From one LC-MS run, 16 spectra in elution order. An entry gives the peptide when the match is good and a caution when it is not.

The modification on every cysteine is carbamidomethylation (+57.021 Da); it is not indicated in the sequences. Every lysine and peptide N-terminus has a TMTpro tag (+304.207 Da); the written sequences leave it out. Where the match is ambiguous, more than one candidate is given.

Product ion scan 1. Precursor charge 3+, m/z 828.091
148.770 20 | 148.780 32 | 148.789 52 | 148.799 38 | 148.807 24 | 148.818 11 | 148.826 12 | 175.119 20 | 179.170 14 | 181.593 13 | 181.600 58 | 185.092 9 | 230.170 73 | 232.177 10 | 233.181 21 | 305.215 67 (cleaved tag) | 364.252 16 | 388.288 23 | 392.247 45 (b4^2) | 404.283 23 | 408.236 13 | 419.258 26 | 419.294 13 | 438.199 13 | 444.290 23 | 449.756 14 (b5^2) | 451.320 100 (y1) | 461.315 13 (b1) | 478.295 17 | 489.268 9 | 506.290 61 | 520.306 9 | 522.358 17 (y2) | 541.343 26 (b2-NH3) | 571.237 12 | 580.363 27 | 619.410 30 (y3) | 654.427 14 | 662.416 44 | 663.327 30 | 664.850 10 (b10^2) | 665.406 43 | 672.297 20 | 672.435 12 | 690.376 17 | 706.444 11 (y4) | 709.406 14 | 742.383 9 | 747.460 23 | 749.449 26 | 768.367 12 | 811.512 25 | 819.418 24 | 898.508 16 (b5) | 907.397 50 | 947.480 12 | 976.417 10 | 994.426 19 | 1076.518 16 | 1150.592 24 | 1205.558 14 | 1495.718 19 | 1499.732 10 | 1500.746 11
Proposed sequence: RPPQDGSSAQNCSSSPAK
Confidence in the match: highly likely, 90%
PTMs: only the fixed ones
Source protein: Sodium- and chloride-dependent betaine transporter (Slc6a12, P31651)
Species: Mus musculus
Measured neutral mass: 2481.251 Da
Order not fixed by the main ion series: P2-Q4, G6-Q10, N11-S14
Probable co-eluting peptide: SNPSEQEEK (2+), giving 506.290 = b2 | 580.363 = y2 | 690.376 = b4 | 709.406 = y3 | 819.418 = b5 | 947.480 = b6 | 1076.518 = b7 | 1150.592 = y7 | 1205.558 = b8

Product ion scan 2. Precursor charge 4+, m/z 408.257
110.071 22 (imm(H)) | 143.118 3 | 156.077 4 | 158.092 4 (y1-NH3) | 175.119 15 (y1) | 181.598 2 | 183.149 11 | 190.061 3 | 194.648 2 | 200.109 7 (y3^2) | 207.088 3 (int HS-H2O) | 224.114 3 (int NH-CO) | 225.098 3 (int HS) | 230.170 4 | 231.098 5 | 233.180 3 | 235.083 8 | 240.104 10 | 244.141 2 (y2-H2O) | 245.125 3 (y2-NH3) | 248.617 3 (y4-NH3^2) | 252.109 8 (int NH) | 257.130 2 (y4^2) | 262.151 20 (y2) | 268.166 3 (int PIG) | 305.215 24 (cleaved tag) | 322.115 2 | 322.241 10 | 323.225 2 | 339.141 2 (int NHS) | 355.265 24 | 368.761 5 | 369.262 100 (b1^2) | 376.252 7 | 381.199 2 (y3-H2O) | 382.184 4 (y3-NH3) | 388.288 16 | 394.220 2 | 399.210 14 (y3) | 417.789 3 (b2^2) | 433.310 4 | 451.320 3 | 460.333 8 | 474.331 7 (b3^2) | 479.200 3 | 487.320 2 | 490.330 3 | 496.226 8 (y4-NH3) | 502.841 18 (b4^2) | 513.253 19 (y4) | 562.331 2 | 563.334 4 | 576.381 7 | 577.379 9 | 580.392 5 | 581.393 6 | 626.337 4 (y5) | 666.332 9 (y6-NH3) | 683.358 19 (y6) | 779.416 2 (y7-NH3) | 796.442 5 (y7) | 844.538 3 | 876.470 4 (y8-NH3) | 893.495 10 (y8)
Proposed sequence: KPIGLNHSR
Confidence in the match: almost certain, 99%
PTMs: only the fixed ones
Source protein: Cytochrome P450 7B1 (Cyp7b1, Q60991)
Species: Mus musculus
Measured neutral mass: 1628.999 Da
Order not fixed by the main ion series: none

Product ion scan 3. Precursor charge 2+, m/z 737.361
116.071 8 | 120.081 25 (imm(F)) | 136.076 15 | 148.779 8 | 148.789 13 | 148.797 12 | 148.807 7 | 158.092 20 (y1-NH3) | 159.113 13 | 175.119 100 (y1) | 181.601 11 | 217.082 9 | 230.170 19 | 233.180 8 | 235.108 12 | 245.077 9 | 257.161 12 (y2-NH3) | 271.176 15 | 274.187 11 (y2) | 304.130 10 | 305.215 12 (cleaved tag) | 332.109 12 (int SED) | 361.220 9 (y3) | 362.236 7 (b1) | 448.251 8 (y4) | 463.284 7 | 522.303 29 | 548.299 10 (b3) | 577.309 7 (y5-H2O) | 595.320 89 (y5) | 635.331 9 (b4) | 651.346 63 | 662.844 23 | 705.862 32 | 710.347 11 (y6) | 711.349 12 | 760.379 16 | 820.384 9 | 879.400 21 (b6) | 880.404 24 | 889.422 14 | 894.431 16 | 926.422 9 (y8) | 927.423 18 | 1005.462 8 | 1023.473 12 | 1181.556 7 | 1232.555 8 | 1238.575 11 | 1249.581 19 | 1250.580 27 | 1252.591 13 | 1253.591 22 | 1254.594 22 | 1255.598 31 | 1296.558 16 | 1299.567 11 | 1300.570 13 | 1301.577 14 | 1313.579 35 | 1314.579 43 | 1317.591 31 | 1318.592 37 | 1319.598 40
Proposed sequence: GGESEDFSSVR
Confidence in the match: almost certain, 99%
PTMs: only the fixed ones
Source protein: Acyl-CoA-binding domain-containing protein 5 (Acbd5, Q5XG73)
Species: Mus musculus
Measured neutral mass: 1472.707 Da
Order not fixed by the main ion series: G2-E3
Probable co-eluting peptide: M[Oxidation]EQDEYALR (2+), giving 522.303 = y4 | 651.346 = y5 | 894.431 = y7 | 1023.473 = y8

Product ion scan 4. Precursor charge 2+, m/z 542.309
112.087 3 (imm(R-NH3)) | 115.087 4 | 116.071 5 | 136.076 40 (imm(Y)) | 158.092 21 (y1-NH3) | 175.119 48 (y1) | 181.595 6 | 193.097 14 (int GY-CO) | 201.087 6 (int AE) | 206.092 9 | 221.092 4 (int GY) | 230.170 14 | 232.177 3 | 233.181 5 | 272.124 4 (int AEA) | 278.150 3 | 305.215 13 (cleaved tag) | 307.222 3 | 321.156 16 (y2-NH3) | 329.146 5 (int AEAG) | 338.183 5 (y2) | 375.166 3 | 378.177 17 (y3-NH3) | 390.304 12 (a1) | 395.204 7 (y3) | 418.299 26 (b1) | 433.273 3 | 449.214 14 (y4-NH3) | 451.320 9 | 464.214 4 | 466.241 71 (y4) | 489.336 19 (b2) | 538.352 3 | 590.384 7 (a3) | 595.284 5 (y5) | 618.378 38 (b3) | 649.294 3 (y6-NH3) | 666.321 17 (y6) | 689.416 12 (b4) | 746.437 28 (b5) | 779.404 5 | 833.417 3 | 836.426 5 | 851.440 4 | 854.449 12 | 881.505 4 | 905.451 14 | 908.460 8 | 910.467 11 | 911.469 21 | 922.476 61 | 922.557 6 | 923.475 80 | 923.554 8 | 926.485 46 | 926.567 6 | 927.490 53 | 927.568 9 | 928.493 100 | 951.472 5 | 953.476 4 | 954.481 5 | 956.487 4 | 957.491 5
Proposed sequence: LAEAGYR
Confidence in the match: almost certain, 99%
PTMs: only the fixed ones
Source protein: Putative protein-lysine deacylase ABHD14B (Abhd14b, Q8VCR7)
Species: Mus musculus
Measured neutral mass: 1082.603 Da
Order not fixed by the main ion series: none

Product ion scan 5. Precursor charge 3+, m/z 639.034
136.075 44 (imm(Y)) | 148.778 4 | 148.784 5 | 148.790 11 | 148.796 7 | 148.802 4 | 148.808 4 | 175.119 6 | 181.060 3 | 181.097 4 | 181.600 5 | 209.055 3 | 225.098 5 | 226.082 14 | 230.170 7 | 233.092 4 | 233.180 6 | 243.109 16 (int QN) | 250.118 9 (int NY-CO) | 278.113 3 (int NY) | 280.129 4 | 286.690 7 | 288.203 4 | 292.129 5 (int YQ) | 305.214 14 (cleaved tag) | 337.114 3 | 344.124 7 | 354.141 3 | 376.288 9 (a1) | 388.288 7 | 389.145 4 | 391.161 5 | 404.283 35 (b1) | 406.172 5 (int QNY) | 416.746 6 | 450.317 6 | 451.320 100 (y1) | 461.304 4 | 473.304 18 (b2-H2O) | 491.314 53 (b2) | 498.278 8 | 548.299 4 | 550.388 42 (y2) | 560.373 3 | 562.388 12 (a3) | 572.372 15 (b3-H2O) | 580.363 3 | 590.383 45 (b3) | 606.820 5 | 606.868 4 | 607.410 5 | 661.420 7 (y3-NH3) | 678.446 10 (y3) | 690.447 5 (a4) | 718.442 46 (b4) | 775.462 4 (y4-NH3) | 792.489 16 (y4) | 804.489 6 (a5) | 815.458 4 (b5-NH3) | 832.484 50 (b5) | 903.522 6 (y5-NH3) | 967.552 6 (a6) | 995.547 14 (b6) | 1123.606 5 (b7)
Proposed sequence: VSVQNYQNQVK
Confidence in the match: almost certain, 99%
PTMs: only the fixed ones
Source protein: N-fatty-acyl-amino acid synthase/hydrolase PM20D1 (Pm20d1, Q8C165)
Species: Mus musculus
Measured neutral mass: 1914.080 Da
Order not fixed by the main ion series: none

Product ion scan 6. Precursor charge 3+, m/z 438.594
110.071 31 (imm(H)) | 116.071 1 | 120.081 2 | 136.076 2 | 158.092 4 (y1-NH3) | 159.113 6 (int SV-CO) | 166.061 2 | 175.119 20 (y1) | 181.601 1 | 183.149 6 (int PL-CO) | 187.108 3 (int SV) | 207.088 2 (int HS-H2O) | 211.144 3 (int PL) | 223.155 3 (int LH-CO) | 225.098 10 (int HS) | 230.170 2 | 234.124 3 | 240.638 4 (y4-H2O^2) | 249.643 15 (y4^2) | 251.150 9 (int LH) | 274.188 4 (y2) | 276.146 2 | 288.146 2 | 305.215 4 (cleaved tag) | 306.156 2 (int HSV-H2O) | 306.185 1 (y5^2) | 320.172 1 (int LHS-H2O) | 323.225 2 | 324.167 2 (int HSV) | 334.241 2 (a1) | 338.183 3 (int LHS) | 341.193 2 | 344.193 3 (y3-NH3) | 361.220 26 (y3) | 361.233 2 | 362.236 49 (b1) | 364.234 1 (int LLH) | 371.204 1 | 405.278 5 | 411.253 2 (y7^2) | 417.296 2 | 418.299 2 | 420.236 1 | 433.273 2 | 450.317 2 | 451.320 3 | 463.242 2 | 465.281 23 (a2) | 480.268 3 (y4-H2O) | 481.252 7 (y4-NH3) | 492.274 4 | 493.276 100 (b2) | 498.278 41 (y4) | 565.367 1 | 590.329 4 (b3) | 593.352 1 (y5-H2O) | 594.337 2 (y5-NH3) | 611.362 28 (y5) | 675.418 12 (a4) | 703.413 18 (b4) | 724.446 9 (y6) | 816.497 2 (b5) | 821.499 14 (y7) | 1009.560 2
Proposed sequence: GMPLLHSVR
Confidence in the match: almost certain, 99%
PTMs: only the fixed ones
Source protein: Long-chain fatty acid transport protein 5 (Slc27a5, Q4LDG0)
Species: Mus musculus
Measured neutral mass: 1312.760 Da
Order not fixed by the main ion series: none

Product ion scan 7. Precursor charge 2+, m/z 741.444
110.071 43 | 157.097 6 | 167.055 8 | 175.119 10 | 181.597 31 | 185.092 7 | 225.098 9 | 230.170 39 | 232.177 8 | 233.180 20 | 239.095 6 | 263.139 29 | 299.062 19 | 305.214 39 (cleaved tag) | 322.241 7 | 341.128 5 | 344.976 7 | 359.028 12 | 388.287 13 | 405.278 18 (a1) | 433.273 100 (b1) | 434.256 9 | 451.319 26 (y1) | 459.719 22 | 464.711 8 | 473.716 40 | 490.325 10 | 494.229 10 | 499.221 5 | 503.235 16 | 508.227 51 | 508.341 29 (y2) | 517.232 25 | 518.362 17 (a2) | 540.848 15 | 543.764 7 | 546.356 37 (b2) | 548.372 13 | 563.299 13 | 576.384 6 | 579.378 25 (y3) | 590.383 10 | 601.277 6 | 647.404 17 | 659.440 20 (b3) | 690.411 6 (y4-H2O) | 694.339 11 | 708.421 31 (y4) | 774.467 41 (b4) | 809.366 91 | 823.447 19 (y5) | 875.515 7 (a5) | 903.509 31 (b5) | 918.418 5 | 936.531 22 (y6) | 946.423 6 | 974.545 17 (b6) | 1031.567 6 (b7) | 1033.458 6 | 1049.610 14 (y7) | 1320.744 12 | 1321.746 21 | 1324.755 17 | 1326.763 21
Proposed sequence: QILDEAGK
Confidence in the match: almost certain, 99%
PTMs: only the fixed ones
Source protein: Vinculin (Vcl, Q64727)
Species: Mus musculus
Measured neutral mass: 1480.873 Da
Order not fixed by the main ion series: none

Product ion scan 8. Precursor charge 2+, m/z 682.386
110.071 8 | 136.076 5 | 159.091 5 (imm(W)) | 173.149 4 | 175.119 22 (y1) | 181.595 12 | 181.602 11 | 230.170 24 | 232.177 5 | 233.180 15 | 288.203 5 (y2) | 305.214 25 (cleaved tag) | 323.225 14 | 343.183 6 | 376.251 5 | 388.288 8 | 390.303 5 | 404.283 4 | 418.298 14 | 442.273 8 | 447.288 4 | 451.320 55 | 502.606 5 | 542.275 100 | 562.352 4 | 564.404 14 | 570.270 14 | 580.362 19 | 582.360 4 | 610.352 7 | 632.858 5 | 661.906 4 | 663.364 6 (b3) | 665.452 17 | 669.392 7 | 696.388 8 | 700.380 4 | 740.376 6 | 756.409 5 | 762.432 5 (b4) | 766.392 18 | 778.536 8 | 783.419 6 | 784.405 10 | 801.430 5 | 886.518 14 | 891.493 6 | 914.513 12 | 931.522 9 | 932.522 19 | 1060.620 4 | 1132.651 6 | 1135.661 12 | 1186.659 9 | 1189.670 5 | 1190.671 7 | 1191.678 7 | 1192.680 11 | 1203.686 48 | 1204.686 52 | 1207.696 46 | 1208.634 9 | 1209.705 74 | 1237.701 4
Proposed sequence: ETQVQWLR
Confidence in the match: more likely than not, 70%
Alternative assignments: other - less likely, 30%
Measured neutral mass: 1362.757 Da

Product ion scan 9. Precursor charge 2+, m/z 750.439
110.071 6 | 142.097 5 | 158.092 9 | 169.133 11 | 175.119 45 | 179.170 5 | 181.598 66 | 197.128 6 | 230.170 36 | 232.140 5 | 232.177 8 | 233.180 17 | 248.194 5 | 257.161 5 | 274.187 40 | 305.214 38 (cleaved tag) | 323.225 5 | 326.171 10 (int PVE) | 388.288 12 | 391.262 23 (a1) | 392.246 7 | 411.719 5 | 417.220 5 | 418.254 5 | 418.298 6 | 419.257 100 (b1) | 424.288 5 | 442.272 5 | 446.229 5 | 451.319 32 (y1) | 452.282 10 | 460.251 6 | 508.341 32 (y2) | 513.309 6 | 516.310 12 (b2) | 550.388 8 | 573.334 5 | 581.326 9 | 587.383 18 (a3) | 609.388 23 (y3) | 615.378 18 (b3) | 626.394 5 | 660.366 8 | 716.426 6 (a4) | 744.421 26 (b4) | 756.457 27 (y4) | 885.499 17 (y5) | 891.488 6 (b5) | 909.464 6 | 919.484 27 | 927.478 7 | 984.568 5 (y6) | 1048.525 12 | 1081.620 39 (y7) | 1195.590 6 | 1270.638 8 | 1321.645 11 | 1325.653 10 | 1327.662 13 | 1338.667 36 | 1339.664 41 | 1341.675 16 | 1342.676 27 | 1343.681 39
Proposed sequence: NPVEFTGK
Confidence in the match: almost certain, 99%
PTMs: only the fixed ones
Source protein: Flavin-containing monooxygenase 5 (Fmo5, P97872)
Species: Mus musculus
Measured neutral mass: 1498.863 Da
Order not fixed by the main ion series: none
Probable co-eluting peptide: FEGTTSLGEVR (2+), giving 175.119 = y1 | 274.187 = y2 | 460.251 = y4 | 573.334 = y5 | 581.326 = b2 | 660.366 = y6 | 919.484 = y9 | 927.478 = b6 | 1048.525 = y10

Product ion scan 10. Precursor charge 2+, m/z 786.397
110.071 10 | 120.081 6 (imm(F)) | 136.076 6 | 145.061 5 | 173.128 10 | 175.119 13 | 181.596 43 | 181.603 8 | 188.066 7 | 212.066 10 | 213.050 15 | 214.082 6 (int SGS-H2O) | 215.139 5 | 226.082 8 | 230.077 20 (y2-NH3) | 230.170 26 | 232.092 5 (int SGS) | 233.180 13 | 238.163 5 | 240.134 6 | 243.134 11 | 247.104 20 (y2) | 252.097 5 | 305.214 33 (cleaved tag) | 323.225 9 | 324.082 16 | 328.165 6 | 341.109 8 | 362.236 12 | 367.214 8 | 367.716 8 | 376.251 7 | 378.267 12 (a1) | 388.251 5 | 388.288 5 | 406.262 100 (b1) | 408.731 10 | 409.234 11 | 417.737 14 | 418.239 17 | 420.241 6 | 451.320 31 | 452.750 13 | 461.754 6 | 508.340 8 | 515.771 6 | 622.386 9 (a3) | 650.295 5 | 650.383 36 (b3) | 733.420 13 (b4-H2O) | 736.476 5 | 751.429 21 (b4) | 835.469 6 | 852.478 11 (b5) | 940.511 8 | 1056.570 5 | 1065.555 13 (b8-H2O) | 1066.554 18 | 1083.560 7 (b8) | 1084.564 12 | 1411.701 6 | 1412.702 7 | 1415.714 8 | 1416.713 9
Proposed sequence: TPFTTSGSLENN
Confidence in the match: almost certain, 99%
PTMs: only the fixed ones
Source protein: Cysteine dioxygenase type 1 (Cdo1, P60334)
Species: Mus musculus
Measured neutral mass: 1570.779 Da
Order not fixed by the main ion series: P2-F3, S6-S8, L9-E10

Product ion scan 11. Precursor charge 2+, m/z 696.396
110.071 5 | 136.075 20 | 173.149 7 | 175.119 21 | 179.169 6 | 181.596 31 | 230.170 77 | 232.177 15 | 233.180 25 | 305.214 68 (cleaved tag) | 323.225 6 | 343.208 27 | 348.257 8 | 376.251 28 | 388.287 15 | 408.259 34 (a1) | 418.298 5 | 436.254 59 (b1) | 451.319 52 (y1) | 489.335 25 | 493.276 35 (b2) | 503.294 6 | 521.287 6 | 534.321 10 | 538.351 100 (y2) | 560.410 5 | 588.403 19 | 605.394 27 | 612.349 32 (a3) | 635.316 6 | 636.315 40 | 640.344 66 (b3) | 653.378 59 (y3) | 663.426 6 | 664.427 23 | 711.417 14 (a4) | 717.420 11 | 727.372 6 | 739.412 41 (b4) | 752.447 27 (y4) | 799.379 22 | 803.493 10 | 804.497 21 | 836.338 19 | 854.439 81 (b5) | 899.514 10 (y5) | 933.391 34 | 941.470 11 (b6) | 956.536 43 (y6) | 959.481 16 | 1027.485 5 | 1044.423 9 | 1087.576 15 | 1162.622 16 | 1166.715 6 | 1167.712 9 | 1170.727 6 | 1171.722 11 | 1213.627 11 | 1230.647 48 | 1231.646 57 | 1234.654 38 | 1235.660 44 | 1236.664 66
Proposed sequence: MGFVDSK
Confidence in the match: almost certain, 99%
PTMs: only the fixed ones
Source protein: Dipeptidyl peptidase 4 (Dpp4, P28843)
Species: Mus musculus
Measured neutral mass: 1390.777 Da
Order not fixed by the main ion series: none

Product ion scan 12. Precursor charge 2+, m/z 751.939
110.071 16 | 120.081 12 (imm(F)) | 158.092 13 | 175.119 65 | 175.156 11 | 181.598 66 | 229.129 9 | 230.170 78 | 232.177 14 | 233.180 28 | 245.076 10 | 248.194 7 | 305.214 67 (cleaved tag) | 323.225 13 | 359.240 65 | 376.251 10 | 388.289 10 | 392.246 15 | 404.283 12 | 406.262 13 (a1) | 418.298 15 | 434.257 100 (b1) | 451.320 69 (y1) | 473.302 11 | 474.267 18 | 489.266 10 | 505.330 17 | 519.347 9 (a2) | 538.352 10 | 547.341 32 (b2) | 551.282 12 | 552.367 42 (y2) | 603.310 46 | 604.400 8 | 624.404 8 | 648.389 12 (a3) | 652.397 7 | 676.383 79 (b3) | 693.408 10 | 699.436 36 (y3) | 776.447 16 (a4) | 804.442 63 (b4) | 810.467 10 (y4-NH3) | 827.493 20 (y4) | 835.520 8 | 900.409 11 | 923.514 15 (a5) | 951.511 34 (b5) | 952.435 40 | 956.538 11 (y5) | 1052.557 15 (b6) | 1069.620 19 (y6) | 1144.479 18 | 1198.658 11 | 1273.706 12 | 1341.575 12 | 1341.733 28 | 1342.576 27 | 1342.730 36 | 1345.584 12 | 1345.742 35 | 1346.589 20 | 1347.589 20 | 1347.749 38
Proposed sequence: ELEQFTK
Confidence in the match: almost certain, 99%
PTMs: only the fixed ones
Source protein: NADH dehydrogenase [ubiquinone] 1 beta subcomplex subunit 10 (Ndufb10, Q9DCS9)
Species: Mus musculus
Measured neutral mass: 1501.863 Da
Order not fixed by the main ion series: none

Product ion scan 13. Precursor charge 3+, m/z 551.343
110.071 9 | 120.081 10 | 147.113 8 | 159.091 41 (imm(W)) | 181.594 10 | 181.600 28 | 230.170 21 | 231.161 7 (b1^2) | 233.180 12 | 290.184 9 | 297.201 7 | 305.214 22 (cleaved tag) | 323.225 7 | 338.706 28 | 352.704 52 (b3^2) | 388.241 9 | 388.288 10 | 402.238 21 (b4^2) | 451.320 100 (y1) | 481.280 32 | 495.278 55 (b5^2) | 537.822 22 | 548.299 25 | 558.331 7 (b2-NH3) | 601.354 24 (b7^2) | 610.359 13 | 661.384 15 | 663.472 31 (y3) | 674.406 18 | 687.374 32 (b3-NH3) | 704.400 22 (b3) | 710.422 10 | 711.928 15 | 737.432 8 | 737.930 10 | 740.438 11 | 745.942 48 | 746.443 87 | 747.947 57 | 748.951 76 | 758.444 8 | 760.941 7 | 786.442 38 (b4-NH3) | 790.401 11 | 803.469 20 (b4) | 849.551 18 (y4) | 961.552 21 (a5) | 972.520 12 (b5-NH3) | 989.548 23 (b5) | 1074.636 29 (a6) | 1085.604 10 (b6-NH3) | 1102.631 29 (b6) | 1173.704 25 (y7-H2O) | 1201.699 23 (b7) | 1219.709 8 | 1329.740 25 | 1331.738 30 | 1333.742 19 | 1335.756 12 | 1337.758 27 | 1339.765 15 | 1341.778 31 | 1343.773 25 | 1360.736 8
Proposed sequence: RNEVWLVK
Confidence in the match: almost certain, 99%
PTMs: only the fixed ones
Source protein: Heme-binding protein 1 (Hebp1, Q9R257)
Species: Mus musculus
Measured neutral mass: 1651.007 Da
Order not fixed by the main ion series: N2-E3

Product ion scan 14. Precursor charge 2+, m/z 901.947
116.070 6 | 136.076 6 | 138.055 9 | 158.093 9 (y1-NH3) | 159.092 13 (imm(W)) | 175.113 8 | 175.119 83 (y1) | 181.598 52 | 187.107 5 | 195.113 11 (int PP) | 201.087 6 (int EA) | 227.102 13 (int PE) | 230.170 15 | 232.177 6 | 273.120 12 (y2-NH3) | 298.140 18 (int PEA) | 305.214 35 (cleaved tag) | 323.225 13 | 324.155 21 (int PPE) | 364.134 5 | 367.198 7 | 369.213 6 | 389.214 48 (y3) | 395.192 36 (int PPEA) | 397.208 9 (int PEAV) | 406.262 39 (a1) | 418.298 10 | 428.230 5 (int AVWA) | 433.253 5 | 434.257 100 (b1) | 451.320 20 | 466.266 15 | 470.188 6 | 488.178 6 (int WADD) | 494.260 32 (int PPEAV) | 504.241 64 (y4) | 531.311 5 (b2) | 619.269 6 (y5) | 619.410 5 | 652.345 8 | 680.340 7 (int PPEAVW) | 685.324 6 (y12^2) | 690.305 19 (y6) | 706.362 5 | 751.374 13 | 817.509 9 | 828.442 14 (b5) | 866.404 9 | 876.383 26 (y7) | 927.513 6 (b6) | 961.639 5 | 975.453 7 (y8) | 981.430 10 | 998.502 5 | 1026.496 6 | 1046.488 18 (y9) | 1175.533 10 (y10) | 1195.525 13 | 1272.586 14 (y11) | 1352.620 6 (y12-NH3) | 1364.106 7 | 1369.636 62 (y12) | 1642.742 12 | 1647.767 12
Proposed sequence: EPPEAVWADDVDR
Confidence in the match: almost certain, 99%
PTMs: only the fixed ones
Source protein: Pyruvate kinase PKLR (Pklr, P53657)
Species: Mus musculus
Measured neutral mass: 1801.879 Da
Order not fixed by the main ion series: V11-D12

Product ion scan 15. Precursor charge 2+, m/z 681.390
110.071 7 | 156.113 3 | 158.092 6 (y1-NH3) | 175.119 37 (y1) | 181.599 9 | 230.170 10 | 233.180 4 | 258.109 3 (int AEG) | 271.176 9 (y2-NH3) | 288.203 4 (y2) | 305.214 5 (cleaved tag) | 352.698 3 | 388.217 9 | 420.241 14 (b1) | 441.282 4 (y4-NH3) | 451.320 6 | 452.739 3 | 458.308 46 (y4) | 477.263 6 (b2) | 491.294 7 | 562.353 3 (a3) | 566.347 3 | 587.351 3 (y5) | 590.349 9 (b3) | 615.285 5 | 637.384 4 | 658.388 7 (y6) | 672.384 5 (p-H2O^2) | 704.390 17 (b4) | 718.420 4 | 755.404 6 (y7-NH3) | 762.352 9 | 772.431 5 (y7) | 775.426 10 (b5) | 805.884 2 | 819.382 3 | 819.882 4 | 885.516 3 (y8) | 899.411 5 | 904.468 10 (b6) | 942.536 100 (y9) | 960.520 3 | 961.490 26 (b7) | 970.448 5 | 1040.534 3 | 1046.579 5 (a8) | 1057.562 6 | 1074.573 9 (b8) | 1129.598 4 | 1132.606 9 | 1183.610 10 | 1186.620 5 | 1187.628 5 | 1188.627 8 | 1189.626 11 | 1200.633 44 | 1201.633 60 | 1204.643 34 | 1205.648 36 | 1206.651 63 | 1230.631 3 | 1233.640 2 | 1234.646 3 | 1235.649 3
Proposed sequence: DGLNAEGLLR
Confidence in the match: almost certain, 99%
PTMs: only the fixed ones
Source protein: Regucalcin (Rgn, Q64374)
Species: Mus musculus
Measured neutral mass: 1360.765 Da
Order not fixed by the main ion series: none

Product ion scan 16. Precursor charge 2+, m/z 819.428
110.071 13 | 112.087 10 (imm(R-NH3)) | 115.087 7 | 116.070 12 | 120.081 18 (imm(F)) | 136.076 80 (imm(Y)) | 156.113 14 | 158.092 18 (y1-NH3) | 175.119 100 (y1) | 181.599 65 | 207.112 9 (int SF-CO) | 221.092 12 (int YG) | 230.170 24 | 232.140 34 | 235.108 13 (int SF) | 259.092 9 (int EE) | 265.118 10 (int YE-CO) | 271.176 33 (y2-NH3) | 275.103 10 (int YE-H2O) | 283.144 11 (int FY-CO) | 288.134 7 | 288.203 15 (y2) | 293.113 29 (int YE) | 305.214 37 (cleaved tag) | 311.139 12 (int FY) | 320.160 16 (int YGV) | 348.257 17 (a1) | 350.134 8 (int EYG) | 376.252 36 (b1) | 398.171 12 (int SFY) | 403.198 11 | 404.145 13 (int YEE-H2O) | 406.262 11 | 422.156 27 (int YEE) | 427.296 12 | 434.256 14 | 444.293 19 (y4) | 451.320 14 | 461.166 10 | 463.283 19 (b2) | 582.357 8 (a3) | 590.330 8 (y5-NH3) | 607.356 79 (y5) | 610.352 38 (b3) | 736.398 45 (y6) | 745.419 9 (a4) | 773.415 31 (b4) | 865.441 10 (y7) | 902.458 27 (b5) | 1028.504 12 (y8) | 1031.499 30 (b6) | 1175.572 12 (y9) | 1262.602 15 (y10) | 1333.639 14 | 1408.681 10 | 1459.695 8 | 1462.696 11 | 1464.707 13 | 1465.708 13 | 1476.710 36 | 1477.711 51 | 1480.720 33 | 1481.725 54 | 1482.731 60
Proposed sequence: ASFYEEYGVIR
Confidence in the match: almost certain, 99%
PTMs: only the fixed ones
Source protein: GDH/6PGL endoplasmic bifunctional protein (H6pd, Q8CFX1)
Species: Mus musculus
Measured neutral mass: 1636.841 Da
Order not fixed by the main ion series: G8-V9

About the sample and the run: Organism of origin: Mus musculus. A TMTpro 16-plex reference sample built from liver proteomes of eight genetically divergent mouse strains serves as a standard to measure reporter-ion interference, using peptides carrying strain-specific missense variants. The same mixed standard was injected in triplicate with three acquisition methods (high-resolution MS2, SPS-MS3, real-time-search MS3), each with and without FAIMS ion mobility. Experimental condition: material: liver; mixed channels: liver from 8 mouse strains (129S1/SvImJ, A/J, C57BL/6J, CAST/EiJ, NOD/ShiLtJ, NZO/HlLtJ, PWK/PhJ, WSB/EiJ). Proteolysis was carried out with trypsin. Acquisition details: instrument Orbitrap Eclipse, fragmentation HCD.